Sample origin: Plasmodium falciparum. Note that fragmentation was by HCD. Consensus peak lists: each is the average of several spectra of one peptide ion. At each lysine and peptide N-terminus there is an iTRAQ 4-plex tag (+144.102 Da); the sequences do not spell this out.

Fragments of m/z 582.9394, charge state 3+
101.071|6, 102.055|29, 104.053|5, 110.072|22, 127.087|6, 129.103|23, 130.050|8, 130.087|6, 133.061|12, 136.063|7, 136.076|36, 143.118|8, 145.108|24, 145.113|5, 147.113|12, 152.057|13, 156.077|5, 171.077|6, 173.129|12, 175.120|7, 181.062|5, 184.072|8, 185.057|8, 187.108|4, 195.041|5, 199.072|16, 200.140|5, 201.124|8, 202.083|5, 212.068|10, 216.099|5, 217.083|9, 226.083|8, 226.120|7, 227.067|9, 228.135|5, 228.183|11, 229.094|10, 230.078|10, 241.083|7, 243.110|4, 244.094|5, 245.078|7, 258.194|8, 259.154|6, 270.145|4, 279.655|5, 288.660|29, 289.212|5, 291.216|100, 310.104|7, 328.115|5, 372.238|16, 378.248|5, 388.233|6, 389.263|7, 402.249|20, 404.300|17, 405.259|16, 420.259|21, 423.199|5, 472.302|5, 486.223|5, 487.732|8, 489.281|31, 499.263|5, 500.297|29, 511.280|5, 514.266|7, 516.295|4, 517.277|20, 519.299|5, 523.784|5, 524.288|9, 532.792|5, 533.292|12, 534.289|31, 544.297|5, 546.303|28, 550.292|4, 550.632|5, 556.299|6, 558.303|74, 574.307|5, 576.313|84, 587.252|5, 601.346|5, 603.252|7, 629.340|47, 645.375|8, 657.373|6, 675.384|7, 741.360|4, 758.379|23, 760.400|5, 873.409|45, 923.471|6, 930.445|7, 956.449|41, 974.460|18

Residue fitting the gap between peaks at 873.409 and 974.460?
They sit 101.051 apart, and that matches threonine (T) (residue mass 101.048).

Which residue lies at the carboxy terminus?
K = lysine.

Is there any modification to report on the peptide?
Yes, the peptide carries phosphorylation on S10.

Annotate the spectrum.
{"101.07": "immonium Q", "102.06": "immonium E", "145.11": "tag ion", "173.13": "internal TV-CO", "187.11": "internal VS", "199.07": "internal DT-H2O", "201.12": "internal TV", "217.08": "internal DT", "227.07": "internal ED-H2O", "243.11": "internal NQ", "245.08": "internal ED", "258.19": "b1", "288.66": "y4-H3PO4++", "291.22": "y1", "372.24": "b2", "402.25": "y2-H2O", "420.26": "y2", "472.30": "a3", "489.28": "y3-H3PO4", "500.30": "b3", "576.31": "y4-H3PO4", "587.25": "y3", "601.35": "a4", "629.34": "b4", "675.38": "y5-H3PO4", "741.36": "b5-NH3", "758.38": "b5", "873.41": "b6", "956.45": "b7-H2O", "974.46": "b7"}

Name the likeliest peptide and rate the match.
INQEEDTVSS(+79.97)EK, 98%

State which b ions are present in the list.
b1, b2, b3, b4, b5, b6 and b7.

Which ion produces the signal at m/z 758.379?
The peak at m/z 758.379 is the ion b5, which here means the first 5 residues (INQEE), charge 1+.

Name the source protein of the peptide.
Dual specificity protein phosphatase YVH1 (YVH1, O77334), residues 286 to 297.

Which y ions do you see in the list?
y1, y2 and y3.